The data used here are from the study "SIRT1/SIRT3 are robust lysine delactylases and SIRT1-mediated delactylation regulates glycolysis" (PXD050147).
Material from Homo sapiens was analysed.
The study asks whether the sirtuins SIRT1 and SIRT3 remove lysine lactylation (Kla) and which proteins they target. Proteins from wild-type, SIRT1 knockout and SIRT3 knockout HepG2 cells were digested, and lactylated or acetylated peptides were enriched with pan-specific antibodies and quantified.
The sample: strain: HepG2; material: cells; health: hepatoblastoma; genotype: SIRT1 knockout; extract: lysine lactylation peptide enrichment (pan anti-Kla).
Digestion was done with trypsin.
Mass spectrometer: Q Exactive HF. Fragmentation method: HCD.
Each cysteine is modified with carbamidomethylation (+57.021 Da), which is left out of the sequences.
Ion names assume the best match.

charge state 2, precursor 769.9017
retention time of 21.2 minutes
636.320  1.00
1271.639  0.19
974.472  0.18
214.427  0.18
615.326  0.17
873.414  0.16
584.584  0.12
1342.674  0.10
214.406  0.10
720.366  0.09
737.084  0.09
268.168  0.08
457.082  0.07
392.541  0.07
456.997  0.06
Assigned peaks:
- 615.326: y6
- 873.414: y9
- 974.472: y10
- 1271.639: y12
- 636.320: y12(2+)
- 1342.674: y13
- 720.366: y14(2+)
- 268.168: b3
First choice: VPAPK[Lactyl]TSGNPANSAR
How sure: low, 40%
Next best: nothing close